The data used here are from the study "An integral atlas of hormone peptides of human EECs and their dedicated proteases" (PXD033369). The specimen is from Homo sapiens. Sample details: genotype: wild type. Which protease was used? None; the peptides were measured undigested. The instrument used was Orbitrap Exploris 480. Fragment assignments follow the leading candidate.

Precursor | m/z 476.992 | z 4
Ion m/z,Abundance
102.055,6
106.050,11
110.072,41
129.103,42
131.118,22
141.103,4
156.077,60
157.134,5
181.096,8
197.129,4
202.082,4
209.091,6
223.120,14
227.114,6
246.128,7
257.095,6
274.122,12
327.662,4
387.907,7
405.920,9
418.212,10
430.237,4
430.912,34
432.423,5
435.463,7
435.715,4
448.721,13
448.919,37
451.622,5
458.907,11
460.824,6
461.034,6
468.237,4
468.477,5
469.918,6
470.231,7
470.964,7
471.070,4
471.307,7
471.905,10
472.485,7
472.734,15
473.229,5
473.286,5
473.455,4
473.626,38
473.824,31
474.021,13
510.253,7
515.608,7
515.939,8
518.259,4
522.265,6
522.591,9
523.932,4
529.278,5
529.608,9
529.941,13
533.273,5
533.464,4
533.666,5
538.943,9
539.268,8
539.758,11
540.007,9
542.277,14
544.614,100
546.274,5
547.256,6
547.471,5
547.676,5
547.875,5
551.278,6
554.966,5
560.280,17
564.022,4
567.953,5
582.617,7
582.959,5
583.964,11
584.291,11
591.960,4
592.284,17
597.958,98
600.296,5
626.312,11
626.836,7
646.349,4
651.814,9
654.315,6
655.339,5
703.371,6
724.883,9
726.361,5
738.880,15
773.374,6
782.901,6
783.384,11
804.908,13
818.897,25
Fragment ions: y1 at 156.077, y2 at 227.114, y7 at 773.374, y10^2 at 542.277, y13^3 at 469.918, y14^3 at 515.608, y15^3 at 544.614, y16^3 at 597.958, y16^4 at 448.721, b2 at 274.122, b5 at 654.315, b5^2 at 327.662, b14^2 at 782.901, b14^3 at 522.265, b15^3 at 560.280, b16^3 at 583.964, y10-H2O^2 at 533.273, b12-NH3^2 at 655.339, a2 at 246.128, prec-H2O^4 at 472.485, prec-NH3^4 at 472.734, imm. H at 110.072, y14^3 M+1 at 515.939
Top candidate: LC(cam)SHRPAPGRPPTHNAH
Match probability: 99%
Formula: C80H125N31O22S
Monoisotopic mass: 1903.9336 Da
Backbone bonds with an ion: 10 of 16
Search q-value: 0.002
Protein: Soluble calcium-activated nucleotidase 1 (CANT1, Q8WVQ1)
Protein positions: 59-75
Measured neutral mass: 1903.939 Da
Residues the ladder does not order: P6-A7, P8-R10, P11-H14